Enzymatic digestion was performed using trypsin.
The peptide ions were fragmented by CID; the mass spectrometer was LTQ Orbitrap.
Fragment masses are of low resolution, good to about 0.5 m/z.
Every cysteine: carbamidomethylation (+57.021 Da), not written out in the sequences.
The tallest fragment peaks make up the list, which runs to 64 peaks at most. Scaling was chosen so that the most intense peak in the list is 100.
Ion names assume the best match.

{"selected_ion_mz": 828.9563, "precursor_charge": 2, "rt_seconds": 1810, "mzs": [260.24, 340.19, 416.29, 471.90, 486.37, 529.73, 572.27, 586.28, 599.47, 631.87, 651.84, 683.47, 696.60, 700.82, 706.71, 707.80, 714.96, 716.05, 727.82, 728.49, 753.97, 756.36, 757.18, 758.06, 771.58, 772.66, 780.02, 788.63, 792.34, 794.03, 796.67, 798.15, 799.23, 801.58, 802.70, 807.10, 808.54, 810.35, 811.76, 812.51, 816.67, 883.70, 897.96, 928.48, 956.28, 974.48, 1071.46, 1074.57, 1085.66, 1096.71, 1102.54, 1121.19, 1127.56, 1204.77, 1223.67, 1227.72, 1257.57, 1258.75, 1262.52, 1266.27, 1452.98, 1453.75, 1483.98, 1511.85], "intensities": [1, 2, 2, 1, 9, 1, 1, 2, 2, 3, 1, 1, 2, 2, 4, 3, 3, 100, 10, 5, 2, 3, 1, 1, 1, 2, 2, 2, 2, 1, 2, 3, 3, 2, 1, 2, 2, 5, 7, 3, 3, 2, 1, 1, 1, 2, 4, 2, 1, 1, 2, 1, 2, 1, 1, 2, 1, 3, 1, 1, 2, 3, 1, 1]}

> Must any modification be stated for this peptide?
No, none to report.

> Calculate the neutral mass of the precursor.
Neutral mass: 1655.898 Da; formula: (m/z − 1.00728) × 2.

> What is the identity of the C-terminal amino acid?
Lysine, K.

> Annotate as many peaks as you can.
716.05,y14²⁺
631.87,y12²⁺
798.15,b7
1453.75,b14
772.66,y15²⁺
416.29,y4
974.48,y10

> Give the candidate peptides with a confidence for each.
ILPACQDTGTAIVLGK - 99%

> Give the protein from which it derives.
fumarate hydratase (Tb03.26J7.860, Q580J2), residues 127 to 142.

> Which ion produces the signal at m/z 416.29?
m/z: 416.29 | Ion: y4 | Description: the last 4 residues (VLGK), charge 1+